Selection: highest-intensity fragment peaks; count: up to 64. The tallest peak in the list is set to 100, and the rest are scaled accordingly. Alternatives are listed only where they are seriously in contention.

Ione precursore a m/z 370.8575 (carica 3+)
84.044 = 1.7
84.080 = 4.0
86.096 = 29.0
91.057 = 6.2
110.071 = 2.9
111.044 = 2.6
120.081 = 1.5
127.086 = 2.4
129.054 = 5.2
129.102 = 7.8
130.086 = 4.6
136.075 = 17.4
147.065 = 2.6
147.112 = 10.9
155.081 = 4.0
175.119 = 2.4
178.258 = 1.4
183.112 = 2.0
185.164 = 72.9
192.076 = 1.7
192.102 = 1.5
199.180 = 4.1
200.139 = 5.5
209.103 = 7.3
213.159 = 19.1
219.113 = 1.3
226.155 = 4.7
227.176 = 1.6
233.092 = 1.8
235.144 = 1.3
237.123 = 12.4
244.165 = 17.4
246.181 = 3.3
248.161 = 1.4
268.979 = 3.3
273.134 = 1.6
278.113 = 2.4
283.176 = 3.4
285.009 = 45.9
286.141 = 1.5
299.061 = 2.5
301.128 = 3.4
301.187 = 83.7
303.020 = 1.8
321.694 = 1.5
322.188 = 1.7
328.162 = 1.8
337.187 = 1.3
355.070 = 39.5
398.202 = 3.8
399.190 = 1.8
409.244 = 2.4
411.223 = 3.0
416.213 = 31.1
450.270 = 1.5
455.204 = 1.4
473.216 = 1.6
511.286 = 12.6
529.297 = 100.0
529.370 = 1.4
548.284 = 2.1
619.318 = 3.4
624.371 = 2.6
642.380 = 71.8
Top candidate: TYNLAHYTK
Assignment confidence: 90%
Alternative assignments: none
Mods: none; Formula: C51H75N13O15; Calculated monoisotopic mass: 1109.5506 Da; Mass error: +0.1 ppm; Intensity explained: 14%; Measured neutral mass: 1109.551 Da; Order taken from the database: T1-L4
Fragment assignments:
K-NH3 immonium 84.080
L/I immonium 86.096
H immonium 110.071
y1-H2O 129.102
y1-NH3 130.086
Y immonium 136.075
y1 147.112
a2 237.123
y2 248.161
y3 411.223
y4 548.284
y5 619.318

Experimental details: The sample: organism: Saccharomyces cerevisiae. Peptides were produced with trypsin as the protease. Fragmented by HCD.